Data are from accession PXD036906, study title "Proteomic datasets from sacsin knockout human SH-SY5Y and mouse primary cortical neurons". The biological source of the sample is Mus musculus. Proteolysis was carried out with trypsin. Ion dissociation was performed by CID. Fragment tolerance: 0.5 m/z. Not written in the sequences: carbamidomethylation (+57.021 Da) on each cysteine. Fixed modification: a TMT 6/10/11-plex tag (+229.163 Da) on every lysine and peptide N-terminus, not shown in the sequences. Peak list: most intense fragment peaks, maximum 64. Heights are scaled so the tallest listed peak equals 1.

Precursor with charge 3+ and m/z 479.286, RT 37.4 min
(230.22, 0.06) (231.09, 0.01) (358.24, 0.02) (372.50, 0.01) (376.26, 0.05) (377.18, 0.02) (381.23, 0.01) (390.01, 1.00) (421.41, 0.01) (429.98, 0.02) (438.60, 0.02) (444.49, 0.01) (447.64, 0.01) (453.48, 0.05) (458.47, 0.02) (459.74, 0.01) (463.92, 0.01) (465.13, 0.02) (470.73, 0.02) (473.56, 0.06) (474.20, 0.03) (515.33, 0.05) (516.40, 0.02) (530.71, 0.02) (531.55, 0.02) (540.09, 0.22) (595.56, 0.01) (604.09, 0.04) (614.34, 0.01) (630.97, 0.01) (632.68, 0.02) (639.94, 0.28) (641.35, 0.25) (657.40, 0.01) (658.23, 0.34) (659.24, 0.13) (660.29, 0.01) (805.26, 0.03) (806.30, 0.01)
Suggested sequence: QQGDFVRK, 0.99
Theoretical neutral mass: 1434.8349 Da
Intensity explained: 70%
Bonds covered: 4 of 7
Residues whose order the peaks leave open: Q2-D4, V6-R7
Peak assignments: y4 2+ (390.01), b4 (658.23), b4-NH3 (641.35), y7 2+ (540.09), b4 iso1 (659.24), precursor-H2O 3+ (473.56), y1 (376.26), b5 (805.26), b5 iso1 (806.30)